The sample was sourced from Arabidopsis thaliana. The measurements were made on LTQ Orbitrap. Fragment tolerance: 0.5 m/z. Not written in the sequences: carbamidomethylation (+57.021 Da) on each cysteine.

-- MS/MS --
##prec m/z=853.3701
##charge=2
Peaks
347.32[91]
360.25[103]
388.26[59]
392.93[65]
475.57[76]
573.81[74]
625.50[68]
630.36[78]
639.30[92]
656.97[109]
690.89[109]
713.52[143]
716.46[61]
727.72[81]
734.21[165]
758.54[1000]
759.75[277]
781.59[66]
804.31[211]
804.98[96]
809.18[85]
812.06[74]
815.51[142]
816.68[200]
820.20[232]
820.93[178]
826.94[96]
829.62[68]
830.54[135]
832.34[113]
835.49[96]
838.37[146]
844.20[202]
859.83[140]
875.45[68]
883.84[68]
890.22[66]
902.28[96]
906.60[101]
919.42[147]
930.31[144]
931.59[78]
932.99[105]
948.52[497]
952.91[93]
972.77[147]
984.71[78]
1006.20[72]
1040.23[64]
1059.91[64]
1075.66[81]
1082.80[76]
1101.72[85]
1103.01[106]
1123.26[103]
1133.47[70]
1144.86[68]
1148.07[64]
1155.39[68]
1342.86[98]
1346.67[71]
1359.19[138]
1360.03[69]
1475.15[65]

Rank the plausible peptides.
CWEEEITPWDQGR
Confidence in the match: 99%
Other possibilities: n/a

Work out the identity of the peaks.
360.25 → y3
475.57 → y4
758.54 → y6
972.77 → y8
1101.72 → y9
347.32 → b2
734.21 → b5
948.52 → b7
1346.67 → b10
716.46 → b5-H2O
829.62 → b6-H2O

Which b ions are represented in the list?
b2, b5, b7 and b10.